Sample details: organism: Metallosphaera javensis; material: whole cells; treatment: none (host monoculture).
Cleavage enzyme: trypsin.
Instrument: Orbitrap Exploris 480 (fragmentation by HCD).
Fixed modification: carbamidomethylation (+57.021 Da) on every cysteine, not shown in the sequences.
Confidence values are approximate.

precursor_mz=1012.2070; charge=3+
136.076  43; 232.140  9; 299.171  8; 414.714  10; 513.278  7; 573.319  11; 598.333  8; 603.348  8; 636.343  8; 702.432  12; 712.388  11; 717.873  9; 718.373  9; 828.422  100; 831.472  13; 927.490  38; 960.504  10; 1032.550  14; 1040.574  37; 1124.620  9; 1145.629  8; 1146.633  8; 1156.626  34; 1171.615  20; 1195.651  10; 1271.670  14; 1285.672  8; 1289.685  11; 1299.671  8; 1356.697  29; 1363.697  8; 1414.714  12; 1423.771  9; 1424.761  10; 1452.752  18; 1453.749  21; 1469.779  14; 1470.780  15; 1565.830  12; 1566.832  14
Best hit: RVAYIVESNLGSYILGQMIVPQLEEGR 0.99
PTMs: none
Elemental formula: C135H220N36O41S
Monoisotopic mass: 3033.5957 Da
Share of listed intensity explained: 79%
Cleavages seen: 14 of 26
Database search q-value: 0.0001
Neutral mass: 3033.599 Da
Order taken from the database: R1-V6, S8-N9, G11-S12, P21-E25, G26-R27
Annotated peaks: [(136.08, "Imm-Y"), (232.14, "y(2)"), (299.17, "internal LGQ"), (414.71, "y(7)++"), (573.32, "b(10)++"), (636.34, "b(12)-H2O++"), (702.43, "b(6)"), (717.87, "b(13)-H2O++"), (718.37, "b(13)-H2O++ M+1"), (828.42, "y(7)"), (831.47, "b(7)"), (927.49, "y(8)"), (1032.55, "b(9)"), (1040.57, "y(9)"), (1145.63, "b(10)"), (1146.63, "b(10) M+1"), (1171.62, "y(10)"), (1271.67, "b(12)-H2O"), (1289.69, "b(12)"), (1299.67, "y(11)"), (1356.70, "y(12)"), (1424.76, "a(13)"), (1452.75, "b(13)"), (1453.75, "b(13) M+1"), (1469.78, "y(13)"), (1470.78, "y(13) M+1"), (1565.83, "b(14)"), (1566.83, "b(14) M+1")]